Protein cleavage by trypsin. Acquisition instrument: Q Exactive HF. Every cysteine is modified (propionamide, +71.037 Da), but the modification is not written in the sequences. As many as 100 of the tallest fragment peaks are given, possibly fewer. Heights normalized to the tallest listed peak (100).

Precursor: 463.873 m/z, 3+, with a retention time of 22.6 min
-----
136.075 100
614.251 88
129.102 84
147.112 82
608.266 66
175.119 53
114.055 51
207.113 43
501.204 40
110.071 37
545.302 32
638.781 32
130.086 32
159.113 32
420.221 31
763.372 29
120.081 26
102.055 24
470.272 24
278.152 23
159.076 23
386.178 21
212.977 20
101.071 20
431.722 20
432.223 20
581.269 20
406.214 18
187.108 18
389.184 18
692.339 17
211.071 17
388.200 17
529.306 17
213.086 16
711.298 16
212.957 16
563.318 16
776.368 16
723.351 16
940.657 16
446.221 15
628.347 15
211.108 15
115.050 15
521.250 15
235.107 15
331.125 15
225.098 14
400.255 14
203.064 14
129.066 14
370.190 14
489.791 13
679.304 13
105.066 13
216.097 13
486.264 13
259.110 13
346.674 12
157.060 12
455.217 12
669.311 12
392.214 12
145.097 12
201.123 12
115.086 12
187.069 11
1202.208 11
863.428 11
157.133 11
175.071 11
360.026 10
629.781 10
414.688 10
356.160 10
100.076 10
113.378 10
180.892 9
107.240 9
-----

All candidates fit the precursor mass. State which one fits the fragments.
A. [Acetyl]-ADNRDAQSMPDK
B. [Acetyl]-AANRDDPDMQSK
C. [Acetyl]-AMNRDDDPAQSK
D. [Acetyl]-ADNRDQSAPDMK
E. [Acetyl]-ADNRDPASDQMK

Pick E, [Acetyl]-ADNRDPASDQMK. Matches among the b and y ions: 6 for A, 4 for B, 3 for C, 7 for D and 12 for E.

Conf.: 0.99
Annotated peaks: 147.112 is y1 | 278.152 is y2 | 406.214 is y3 | 608.266 is y5 | 679.304 is y6 | 776.368 is y7 | 581.269 is y10²⁺ | 638.781 is y11²⁺ | 114.055 is b1 | 614.251 is b5 | 711.298 is b6 | 356.160 is b6²⁺ | 129.102 is y1-H2O | 130.086 is y1-NH3 | 388.200 is y3-H2O | 389.184 is y3-NH3 | 629.781 is y11-H2O²⁺ | 211.071 is b2-H2O | 331.125 is int SDQ | 386.178 is int DNR | 501.204 is int DNRD | 101.071 is imm Q